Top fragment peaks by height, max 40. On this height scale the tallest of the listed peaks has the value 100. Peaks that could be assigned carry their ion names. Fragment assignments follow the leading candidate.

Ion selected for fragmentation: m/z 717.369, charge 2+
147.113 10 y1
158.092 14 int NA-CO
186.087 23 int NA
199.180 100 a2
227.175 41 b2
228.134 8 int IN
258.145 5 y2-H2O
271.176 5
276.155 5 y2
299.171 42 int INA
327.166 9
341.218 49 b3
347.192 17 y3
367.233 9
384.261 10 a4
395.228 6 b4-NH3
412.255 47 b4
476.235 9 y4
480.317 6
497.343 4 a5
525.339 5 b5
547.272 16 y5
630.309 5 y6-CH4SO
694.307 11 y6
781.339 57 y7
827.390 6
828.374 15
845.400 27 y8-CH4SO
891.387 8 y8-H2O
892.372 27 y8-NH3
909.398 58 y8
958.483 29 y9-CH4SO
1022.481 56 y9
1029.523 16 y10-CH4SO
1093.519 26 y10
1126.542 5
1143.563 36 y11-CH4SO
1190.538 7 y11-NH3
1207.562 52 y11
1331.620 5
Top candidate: LINALQSM[+15.9949]AEAEK
Assignment confidence: almost certain
Elemental formula: C60H104N16O22S; Theoretical neutral mass: 1432.7232 Da; Intensity explained: 93%; Bond coverage: 11 of 12; Measured neutral mass: 1432.723 Da; Order not shown by the fragments: none

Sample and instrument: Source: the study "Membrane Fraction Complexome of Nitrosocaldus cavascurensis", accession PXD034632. Organism of origin: Candidatus Nitrosocaldus cavascurensis. Sample details: material: cell membrane fraction; medium: freshwater medium with 1 mM ammonium chloride and 1 mM pyruvate; setting: bioreactor batch culture at 68 °C, pH 7.0; extract: n-dodecyl-beta-D-maltoside solubilized membrane proteins, blue-native PAGE gel bands. Digestion: trypsin. Instrument | Q Exactive HF. Multiply charged fragments may be listed at their singly charged m/z, since the data were charge-deconvoluted.